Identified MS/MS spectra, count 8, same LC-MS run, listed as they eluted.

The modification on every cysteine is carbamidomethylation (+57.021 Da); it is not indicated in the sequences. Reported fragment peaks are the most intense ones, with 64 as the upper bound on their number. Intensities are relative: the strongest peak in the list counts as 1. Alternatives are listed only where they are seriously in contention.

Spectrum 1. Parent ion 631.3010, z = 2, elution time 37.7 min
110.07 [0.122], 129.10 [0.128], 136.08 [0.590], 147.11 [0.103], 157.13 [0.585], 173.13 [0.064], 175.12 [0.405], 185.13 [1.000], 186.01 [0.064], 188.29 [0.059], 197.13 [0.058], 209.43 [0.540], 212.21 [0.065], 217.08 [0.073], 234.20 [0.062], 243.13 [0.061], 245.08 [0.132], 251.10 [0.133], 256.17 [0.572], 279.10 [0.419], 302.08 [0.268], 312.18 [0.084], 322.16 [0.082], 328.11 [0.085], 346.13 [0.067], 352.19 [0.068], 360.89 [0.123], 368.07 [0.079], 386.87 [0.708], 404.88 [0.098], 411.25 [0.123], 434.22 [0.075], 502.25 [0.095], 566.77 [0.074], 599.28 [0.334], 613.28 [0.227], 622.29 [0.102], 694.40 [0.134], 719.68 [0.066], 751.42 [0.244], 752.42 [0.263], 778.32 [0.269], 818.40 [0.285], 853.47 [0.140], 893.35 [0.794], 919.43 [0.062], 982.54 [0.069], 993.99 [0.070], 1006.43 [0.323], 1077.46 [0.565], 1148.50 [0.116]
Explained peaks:
147.11	y1
434.22	y4
778.32	y7
893.35	y8
1006.43	y9
1077.46	y10
185.13	b2
256.17	b3
129.10	y1-H2O
157.13	a2
Sequences that fit:
  LAALDNDDGETK 0.99
Elemental formula: C51H84N14O23
Intensity explained: 39%
Observed mass: 1260.587 Da

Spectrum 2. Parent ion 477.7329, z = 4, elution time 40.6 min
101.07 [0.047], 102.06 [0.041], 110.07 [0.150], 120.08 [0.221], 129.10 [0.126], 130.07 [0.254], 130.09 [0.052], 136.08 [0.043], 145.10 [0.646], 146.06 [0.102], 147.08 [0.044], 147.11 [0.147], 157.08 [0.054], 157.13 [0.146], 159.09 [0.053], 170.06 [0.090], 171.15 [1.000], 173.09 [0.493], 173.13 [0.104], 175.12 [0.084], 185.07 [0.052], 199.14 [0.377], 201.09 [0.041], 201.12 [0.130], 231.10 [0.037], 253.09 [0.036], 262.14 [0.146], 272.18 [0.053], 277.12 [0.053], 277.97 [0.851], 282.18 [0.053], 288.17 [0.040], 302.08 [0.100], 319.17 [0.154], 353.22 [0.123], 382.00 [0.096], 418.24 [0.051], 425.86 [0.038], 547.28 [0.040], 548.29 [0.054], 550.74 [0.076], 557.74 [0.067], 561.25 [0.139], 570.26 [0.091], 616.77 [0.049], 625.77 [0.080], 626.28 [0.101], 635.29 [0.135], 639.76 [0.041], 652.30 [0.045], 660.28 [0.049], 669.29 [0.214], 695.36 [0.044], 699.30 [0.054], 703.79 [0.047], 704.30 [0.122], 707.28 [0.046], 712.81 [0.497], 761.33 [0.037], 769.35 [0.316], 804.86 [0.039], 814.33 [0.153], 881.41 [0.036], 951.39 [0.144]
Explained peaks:
147.11	y1
262.14	y2
570.26	y5
699.30	y6
814.33	y7
951.39	y8
561.25	y10²⁺
625.77	y11²⁺
669.29	y12²⁺
712.81	y13²⁺
769.35	y14²⁺
804.86	y15²⁺
199.14	b2
881.41	b17²⁺
129.10	y1-H2O
130.09	y1-NH3
277.12	y5-NH3²⁺
616.77	y11-H2O²⁺
660.28	y12-H2O²⁺
703.79	y13-H2O²⁺
704.30	y13-NH3²⁺
282.18	b3-H2O
353.22	b4-H2O
171.15	a2
145.10	internal TA-CO
173.09	internal TA
173.13	internal VT-CO
201.12	internal VT
253.09	internal HD
102.06	imm E
110.07	imm H
626.28	y11²⁺ 13C
Sequences that fit:
  VVTALSSEGLHDEGNHDK 0.99
Elemental formula: C79H126N24O31
Intensity explained: 64%
Observed mass: 1906.902 Da

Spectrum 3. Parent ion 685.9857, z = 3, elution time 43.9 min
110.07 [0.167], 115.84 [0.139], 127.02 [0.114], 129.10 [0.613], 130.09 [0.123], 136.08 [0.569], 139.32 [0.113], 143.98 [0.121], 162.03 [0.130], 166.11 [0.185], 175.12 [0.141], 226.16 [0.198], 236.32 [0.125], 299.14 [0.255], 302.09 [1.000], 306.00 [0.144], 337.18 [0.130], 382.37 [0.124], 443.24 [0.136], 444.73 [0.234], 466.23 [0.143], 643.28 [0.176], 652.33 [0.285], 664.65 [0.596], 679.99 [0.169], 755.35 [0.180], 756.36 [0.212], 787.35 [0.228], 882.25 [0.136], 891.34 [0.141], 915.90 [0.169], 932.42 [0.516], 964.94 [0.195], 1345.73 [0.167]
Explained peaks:
175.12	y1
166.11	y2²⁺
444.73	y7²⁺
787.35	y12²⁺
915.90	y14²⁺
643.28	y15³⁺
226.16	b2
443.24	y3-NH3
755.35	y12-CH4SO²⁺
337.18	b3-H2O
466.23	b4-NH3
932.42	b15-H2O²⁺
664.65	parent-CH4SO³⁺
679.99	parent-H2O³⁺
136.08	imm Y
Sequences that fit:
  KPEQPM[+15.9949]YYDEGLEERR 0.90
Elemental formula: C88H134N24O31S
Intensity explained: 47%
Observed mass: 2054.935 Da

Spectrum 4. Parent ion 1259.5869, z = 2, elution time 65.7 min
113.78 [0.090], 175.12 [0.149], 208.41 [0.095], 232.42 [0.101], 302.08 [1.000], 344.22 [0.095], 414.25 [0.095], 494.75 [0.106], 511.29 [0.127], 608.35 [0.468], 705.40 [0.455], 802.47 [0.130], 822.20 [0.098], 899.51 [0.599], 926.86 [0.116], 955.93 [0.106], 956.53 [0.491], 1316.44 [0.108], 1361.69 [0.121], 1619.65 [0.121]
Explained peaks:
175.12	y1
414.25	y4
511.29	y5
608.35	y6
705.40	y7
802.47	y8
899.51	y9
956.53	y10
1619.65	b16
Sequences that fit:
  GLGNINDSDDEGDM[+15.9949]IGPPPPPPAAR 0.90
Elemental formula: C105H164N30O40S
Intensity explained: 56%
Observed mass: 2517.159 Da

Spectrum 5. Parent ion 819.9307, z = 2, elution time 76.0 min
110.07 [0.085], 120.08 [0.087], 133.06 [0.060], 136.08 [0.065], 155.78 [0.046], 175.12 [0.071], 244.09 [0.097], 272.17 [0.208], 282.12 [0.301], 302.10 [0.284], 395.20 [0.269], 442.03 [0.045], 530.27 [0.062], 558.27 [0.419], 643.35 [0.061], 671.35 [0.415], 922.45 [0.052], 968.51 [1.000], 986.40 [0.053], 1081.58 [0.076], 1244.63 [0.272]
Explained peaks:
175.12	y1
968.51	y8
1081.58	y9
1244.63	y10
282.12	b3
395.20	b4
558.27	b5
671.35	b6
530.27	a5
643.35	a6
110.07	imm H
136.08	imm Y
Sequences that fit:
  SGHLYIPPEVEEIR 0.90
Elemental formula: C74H115N19O23
Intensity explained: 77%
Observed mass: 1637.847 Da

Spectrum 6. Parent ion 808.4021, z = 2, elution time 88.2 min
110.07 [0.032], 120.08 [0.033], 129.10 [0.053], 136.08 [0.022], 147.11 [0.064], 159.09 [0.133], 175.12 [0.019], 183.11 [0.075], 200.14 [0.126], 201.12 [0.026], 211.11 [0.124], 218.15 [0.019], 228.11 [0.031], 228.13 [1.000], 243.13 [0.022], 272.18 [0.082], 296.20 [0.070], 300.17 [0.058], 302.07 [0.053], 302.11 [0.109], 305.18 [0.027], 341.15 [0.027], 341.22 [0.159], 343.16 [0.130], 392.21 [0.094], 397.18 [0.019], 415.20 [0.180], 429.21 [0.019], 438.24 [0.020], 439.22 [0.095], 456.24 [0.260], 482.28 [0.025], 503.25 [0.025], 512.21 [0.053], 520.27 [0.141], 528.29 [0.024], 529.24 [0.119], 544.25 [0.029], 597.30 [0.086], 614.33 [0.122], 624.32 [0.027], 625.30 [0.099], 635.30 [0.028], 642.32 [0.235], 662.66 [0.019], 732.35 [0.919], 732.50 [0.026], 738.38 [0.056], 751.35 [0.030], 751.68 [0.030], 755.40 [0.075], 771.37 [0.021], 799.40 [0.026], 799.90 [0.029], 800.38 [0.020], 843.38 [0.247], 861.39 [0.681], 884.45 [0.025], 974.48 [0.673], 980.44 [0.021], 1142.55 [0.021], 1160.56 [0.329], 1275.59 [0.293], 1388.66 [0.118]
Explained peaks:
147.11	y1
218.15	y2
305.18	y3
392.21	y4
520.27	y5
635.30	y6
732.35	y7
861.39	y8
974.48	y9
1160.56	y10
1275.59	y11
1388.66	y12
228.13	b2
341.22	b3
456.24	b4
642.32	b5
755.40	b6
884.45	b7
129.10	y1-H2O
201.12	y2-NH3
843.38	y8-H2O
1142.55	y10-H2O
211.11	b2-NH3
438.24	b4-H2O
439.22	b4-NH3
624.32	b5-H2O
625.30	b5-NH3
738.38	b6-NH3
200.14	a2
614.33	a5
799.40	parent-H2O²⁺
243.13	internal IE
272.18	internal WI-CO
300.17	internal WI
302.11	internal DW
341.15	internal PDQ
343.16	internal NLD
415.20	internal LDW
429.21	internal WIE
528.29	internal LDWI
529.24	internal NLDW
159.09	imm W
799.90	parent-H2O²⁺ 13C
Sequences that fit:
  LNLDWIEPDQSSAK 0.99
Elemental formula: C71H110N18O25
Intensity explained: 91%
Observed mass: 1614.790 Da

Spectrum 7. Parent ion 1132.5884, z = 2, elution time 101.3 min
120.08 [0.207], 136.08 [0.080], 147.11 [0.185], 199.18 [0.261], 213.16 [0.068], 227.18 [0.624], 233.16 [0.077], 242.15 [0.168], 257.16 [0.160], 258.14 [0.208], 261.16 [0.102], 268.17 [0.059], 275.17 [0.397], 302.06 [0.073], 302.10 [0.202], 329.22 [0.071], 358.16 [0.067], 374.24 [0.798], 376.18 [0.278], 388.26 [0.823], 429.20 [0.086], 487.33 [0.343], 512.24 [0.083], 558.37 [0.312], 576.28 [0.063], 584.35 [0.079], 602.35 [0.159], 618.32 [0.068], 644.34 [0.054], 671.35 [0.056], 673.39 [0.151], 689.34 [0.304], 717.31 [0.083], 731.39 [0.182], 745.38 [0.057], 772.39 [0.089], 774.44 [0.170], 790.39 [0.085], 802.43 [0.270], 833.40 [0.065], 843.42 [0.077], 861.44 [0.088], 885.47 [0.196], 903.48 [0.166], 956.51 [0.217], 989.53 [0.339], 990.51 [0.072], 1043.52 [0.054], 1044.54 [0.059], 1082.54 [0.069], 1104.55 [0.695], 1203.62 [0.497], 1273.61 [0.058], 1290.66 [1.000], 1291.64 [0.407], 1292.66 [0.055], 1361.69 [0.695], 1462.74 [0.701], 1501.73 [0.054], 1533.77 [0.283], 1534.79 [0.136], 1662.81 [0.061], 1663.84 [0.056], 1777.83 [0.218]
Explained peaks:
147.11	y1
275.17	y2
388.26	y3
558.37	y5
673.39	y6
774.44	y7
989.53	y9
1104.55	y10
1203.62	y11
1290.66	y12
1361.69	y13
1462.74	y14
1533.77	y15
1662.81	y16
227.18	b2
374.24	b3
487.33	b4
602.35	b5
731.39	b6
802.43	b7
903.48	b8
1777.83	b17
257.16	y2-H2O
258.14	y2-NH3
1273.61	y12-NH3
584.35	b5-H2O
885.47	b8-H2O
956.51	b9-H2O
199.18	a2
213.16	internal VI
233.16	internal LF-CO
242.15	internal IQ
261.16	internal LF
358.16	internal LDE
376.18	internal FLD
429.20	internal LDEA
120.08	imm F
Sequences that fit:
  LLFLDEATASVDSQTDAVIQK 0.99
Elemental formula: C99H162N24O36
Intensity explained: 81%
Observed mass: 2263.162 Da

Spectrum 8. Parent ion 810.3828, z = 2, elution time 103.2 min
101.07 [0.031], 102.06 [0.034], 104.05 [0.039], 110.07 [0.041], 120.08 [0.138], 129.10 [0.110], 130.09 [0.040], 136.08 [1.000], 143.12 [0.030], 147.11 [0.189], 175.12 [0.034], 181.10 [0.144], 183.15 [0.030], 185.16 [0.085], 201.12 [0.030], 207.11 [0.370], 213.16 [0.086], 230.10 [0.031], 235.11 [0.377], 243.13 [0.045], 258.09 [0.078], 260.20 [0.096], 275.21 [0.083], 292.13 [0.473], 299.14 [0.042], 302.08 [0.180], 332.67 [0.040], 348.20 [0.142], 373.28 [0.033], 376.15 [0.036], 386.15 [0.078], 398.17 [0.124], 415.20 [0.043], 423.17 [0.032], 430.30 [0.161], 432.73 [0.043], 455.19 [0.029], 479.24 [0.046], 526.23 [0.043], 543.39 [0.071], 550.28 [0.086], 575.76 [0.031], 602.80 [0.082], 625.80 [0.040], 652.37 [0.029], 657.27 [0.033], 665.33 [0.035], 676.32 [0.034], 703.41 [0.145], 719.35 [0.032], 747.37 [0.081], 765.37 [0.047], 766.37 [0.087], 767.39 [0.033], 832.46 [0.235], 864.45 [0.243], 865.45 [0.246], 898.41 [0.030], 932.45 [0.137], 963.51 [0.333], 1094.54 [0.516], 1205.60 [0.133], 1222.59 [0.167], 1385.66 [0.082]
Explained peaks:
147.11	y1
260.20	y2
373.28	y3
430.30	y4
543.39	y5
703.41	y6
832.46	y7
963.51	y8
1094.54	y9
1222.59	y10
1385.66	y11
235.11	b2
398.17	b3
526.23	b4
657.27	b5
129.10	y1-H2O
130.09	y1-NH3
602.80	y10-H2O²⁺
207.11	a2
292.13	internal YQ
423.17	internal YQM
101.07	imm Q
102.06	imm E
104.05	imm M
136.08	imm Y
Sequences that fit:
  AYYQMMECLGLIK 0.99
Elemental formula: C72H114N16O20S3
Intensity explained: 63%
Observed mass: 1618.751 Da

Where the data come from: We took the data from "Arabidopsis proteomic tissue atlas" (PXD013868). Sample origin: Arabidopsis thaliana. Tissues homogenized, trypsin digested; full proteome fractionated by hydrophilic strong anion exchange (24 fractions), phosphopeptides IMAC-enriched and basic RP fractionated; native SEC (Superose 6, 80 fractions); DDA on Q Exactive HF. The sample: strain: Columbia-0; genotype: wild type. Digested with trypsin. Fragmentation: HCD; instrument: Q Exactive HF.